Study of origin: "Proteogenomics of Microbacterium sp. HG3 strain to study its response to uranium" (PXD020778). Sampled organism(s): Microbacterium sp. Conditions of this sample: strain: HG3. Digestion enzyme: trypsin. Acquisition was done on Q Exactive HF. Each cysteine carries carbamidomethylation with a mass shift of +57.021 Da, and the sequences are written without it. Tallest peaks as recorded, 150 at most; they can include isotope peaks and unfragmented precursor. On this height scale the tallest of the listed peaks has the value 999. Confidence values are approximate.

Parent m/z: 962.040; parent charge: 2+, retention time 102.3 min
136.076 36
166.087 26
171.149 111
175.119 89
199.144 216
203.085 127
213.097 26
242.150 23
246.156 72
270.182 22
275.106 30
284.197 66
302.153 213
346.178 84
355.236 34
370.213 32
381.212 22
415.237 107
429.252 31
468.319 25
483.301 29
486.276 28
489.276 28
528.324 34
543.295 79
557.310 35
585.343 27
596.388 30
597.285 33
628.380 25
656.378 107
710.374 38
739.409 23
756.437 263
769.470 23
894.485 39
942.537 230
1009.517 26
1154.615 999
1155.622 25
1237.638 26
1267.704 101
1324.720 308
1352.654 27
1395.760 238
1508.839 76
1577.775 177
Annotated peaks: 175.119 y(1), 489.276 y(4), 756.437 y(7), 942.537 y(9), 1154.615 y(11), 1267.704 y(12), 1324.720 y(13), 1395.760 y(14), 1508.839 y(15), 203.085 b(2), 302.153 b(3), 415.237 b(4), 528.324 b(5), 656.378 b(7), 769.470 b(8), 739.409 y(7)-NH3, 242.150 internal LAG, 284.197 internal AVL, 355.236 internal LLAG, 1155.622 y(11) M+1
Leading candidate: MAVLLAGLPDSVPGITVNR (very strong, 99%)
PTMs: none | Monoisotopic mass: 1922.0659 Da | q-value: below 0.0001 | Observed mass: 1922.065 Da | Order not shown by the fragments: M1-A2, P9-D10, S11-V12, P13-I15, T16-N18
Likely co-fragmented peptide: VVM[Oxidation]PQDDLDAIISEYAK/2 at m/z 961.97, with 199.144 b(2), 346.178 b(3), 381.212 y(3), 597.285 y(5), 710.374 y(6), 1009.517 y(9), 1237.638 y(11), 1352.654 y(12), 1577.775 y(14)